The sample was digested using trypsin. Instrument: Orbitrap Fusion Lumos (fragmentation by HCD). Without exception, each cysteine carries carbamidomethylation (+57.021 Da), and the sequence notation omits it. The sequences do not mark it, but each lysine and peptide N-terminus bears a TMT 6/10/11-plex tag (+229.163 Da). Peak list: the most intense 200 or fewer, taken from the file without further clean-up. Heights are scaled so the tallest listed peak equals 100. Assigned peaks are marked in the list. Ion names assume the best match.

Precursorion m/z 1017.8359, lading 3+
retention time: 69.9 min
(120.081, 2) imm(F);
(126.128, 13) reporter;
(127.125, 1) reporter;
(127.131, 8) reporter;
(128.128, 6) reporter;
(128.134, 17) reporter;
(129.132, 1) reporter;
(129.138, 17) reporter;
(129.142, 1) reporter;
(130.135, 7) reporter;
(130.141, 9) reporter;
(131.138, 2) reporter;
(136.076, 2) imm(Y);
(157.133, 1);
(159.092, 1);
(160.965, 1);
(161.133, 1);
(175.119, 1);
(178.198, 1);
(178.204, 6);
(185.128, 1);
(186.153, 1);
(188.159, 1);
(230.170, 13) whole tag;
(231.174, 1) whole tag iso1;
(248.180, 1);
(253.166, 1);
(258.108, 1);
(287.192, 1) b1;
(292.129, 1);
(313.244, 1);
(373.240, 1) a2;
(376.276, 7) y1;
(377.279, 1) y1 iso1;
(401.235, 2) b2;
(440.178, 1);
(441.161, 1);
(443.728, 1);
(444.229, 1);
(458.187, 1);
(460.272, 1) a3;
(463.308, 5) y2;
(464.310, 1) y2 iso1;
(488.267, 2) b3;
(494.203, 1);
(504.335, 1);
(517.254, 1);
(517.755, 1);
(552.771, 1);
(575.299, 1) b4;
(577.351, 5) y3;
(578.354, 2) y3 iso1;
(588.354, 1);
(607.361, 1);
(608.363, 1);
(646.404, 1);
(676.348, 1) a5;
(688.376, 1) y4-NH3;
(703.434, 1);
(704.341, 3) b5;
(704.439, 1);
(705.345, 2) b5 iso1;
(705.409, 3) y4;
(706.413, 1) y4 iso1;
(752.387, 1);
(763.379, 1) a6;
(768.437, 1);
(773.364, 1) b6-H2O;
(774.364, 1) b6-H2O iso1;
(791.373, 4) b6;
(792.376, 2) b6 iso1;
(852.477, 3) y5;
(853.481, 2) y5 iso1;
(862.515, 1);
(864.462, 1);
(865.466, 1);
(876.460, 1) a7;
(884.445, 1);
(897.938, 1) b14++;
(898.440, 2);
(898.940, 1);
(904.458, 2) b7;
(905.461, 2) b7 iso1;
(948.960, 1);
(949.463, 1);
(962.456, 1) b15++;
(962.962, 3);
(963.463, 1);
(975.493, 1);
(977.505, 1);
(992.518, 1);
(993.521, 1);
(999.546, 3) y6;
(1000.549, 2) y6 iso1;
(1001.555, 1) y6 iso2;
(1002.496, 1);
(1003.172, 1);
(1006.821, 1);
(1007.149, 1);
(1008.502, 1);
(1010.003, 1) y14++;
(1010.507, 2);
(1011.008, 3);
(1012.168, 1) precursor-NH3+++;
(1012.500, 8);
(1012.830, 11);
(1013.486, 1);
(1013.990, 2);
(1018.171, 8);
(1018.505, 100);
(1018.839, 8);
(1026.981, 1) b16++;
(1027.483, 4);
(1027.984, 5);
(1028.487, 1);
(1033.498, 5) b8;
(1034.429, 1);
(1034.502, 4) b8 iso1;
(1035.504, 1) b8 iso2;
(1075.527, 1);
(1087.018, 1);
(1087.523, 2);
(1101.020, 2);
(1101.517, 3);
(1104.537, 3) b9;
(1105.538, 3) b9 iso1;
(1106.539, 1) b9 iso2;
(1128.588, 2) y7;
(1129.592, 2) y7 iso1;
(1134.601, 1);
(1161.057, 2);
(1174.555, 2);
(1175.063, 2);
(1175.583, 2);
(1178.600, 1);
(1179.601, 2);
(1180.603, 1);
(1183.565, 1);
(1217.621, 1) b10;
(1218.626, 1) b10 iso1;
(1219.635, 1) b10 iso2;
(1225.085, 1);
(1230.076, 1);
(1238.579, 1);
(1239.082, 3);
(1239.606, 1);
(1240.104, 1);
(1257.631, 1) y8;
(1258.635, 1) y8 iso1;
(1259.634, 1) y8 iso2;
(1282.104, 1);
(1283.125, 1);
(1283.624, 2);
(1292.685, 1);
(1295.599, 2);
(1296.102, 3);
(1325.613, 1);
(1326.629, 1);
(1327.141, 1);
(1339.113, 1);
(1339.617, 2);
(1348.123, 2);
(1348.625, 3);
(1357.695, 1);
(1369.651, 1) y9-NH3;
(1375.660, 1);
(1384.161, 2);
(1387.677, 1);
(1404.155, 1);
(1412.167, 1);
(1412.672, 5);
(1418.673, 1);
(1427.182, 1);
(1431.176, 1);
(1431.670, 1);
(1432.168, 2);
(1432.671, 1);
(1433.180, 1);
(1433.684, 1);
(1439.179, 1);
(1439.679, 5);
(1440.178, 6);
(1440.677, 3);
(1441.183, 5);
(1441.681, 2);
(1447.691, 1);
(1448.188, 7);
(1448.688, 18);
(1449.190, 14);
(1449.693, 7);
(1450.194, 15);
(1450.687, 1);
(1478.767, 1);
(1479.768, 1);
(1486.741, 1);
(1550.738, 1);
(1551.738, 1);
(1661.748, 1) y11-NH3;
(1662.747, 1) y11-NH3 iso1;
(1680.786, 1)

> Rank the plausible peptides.
1. GNSSESIEAIREYEEEFFQNSK, confident

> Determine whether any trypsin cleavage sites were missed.
Number missed: 1, directly after R11.

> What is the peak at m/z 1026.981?
m/z 1026.981, ion b16++, the first 16 residues (GNSSESIEAIREYEEE), charge 2+.

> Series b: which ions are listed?
b1, b2, b3, b4, b5, b6, b7, b8, b9, b10, b14, b15 and b16.